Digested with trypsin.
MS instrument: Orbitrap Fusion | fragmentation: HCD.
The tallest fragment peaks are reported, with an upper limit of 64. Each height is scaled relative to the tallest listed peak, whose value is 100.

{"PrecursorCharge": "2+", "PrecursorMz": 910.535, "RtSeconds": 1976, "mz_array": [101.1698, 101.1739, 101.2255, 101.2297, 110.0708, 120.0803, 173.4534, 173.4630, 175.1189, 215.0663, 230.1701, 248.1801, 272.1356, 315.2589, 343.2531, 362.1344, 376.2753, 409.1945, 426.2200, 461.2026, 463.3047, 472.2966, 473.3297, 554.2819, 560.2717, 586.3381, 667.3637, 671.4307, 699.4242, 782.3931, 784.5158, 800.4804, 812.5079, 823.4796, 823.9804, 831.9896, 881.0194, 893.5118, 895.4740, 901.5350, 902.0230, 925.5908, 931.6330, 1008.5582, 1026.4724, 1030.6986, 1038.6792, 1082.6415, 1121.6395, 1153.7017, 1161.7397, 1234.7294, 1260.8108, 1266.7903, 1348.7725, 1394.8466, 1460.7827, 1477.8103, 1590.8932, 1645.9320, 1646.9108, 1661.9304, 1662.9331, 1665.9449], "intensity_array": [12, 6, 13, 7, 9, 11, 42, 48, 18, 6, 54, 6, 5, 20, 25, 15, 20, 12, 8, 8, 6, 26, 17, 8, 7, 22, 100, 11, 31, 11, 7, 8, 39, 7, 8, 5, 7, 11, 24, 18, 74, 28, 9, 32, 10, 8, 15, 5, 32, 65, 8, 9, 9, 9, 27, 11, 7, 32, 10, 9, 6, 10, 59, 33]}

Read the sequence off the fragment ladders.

For precursor m/z 910.535 and charge 2+: neutral mass 1819.055 Da.

Start at 19.018 (water plus a proton) and follow the y series from the C-terminus:
y1 175.1189: +156.1011 = R
y3 426.2200: +251.1011 = a gap consistent with H + N
y4 554.2819: +128.0619 = Q
y5 667.3637: +113.0818 = L/I
y6 782.3931: +115.0294 = D
y7 895.4740: +113.0809 = L/I
y8 1008.5582: +113.0842 = L/I
y9 1121.6395: +113.0813 = L/I
y10 1234.7294: +113.0899 = L/I
y11 1348.7725: +114.0431 = N
y12 1477.8103: +129.0378 = E
Gap between the last y ion and the whole peptide (MH+): 342.25 = L/I with the terminal +229.16

b series read N-terminus first; origin at a proton (1.007):
b1 343.2531: +342.2458 = L/I with the terminal +229.16
b2 472.2966: +129.0435 = E
b3 586.3381: +114.0415 = N
b4 699.4242: +113.0861 = L/I
b5 812.5079: +113.0837 = L/I
b6 925.5908: +113.0829 = L/I
b7 1038.6792: +113.0884 = L/I
b8 1153.7017: +115.0225 = D
b9 1266.7903: +113.0886 = L/I
b10 1394.8466: +128.0563 = Q
b12 1645.9320: +251.0854 = a gap consistent with H + N
The last b ion falls 156.12 short of MH+ minus water, which corresponds to R

From these steps alone: [TMT6plex]-LENLLLLDLQ<gap 251.0854>R. L = Leu or Ile.

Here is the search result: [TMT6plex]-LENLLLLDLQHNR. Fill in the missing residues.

The gap of 251.0854 is HN, calculated 251.102.
Calculated mass 1819.052 Da; observed 1819.055 Da.

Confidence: confident
Fragment annotation:
| m/z | ion |
|---|---|
| 110.0708 | imm H |
| 175.1189 | y1 |
| 230.1701 | tag ion |
| 272.1356 | y2-NH3 |
| 315.2589 | a1 |
| 343.2531 | b1 |
| 409.1945 | y3-NH3 |
| 426.2200 | y3 |
| 472.2966 | b2 |
| 554.2819 | y4 |
| 586.3381 | b3 |
| 667.3637 | y5 |
| 671.4307 | a4 |
| 699.4242 | b4 |
| 782.3931 | y6 |
| 784.5158 | a5 |
| 812.5079 | b5 |
| 823.4796 | b12++ |
| 823.9804 | b12++ iso1 |
| 895.4740 | y7 |
| 901.5350 | parent-H2O++ |
| 902.0230 | parent-NH3++ |
| 925.5908 | b6 |
| 1008.5582 | y8 |
| 1038.6792 | b7 |
| 1121.6395 | y9 |
| 1153.7017 | b8 |
| 1234.7294 | y10 |
| 1266.7903 | b9 |
| 1348.7725 | y11 |
| 1394.8466 | b10 |
| 1460.7827 | y12-NH3 |
| 1477.8103 | y12 |
| 1645.9320 | b12 |